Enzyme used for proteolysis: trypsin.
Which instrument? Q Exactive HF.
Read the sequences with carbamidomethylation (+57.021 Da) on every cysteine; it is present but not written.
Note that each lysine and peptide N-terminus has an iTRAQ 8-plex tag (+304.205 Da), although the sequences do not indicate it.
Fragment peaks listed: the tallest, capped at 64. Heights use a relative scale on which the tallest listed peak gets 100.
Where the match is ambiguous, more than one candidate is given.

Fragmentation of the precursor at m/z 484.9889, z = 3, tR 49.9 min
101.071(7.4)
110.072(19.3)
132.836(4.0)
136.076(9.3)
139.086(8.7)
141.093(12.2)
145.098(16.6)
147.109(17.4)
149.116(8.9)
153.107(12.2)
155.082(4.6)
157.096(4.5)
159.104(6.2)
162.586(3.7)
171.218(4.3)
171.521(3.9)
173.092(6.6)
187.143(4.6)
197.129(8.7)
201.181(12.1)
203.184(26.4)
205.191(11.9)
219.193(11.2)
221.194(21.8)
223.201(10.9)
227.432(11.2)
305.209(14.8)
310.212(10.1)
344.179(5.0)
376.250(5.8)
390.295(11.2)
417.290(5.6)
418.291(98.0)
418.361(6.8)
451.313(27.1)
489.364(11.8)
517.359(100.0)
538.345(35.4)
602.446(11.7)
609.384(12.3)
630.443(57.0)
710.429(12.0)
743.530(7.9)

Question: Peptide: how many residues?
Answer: A total of 8 residues.

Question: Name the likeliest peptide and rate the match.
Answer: LVLLTASK (very high, 99%)

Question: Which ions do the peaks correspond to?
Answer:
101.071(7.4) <?>
110.072(19.3) <?>
132.836(4.0) <?>
136.076(9.3) <?>
139.086(8.7) <?>
141.093(12.2) <?>
145.098(16.6) <?>
147.109(17.4) <?>
149.116(8.9) <?>
153.107(12.2) <?>
155.082(4.6) <int. TA-18>
157.096(4.5) <?>
159.104(6.2) <?>
162.586(3.7) <?>
171.218(4.3) <?>
171.521(3.9) <?>
173.092(6.6) <int. TA>
187.143(4.6) <?>
197.129(8.7) <?>
201.181(12.1) <?>
203.184(26.4) <?>
205.191(11.9) <?>
219.193(11.2) <?>
221.194(21.8) <?>
223.201(10.9) <?>
227.432(11.2) <?>
305.209(14.8) <cleaved tag>
310.212(10.1) <?>
344.179(5.0) <?>
376.250(5.8) <?>
390.295(11.2) <a1>
417.290(5.6) <?>
418.291(98.0) <b1>
418.361(6.8) <?>
451.313(27.1) <y1>
489.364(11.8) <a2>
517.359(100.0) <b2>
538.345(35.4) <y2>
602.446(11.7) <a3>
609.384(12.3) <y3>
630.443(57.0) <b3>
710.429(12.0) <y4>
743.530(7.9) <b4>

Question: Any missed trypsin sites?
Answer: The peptide contains none.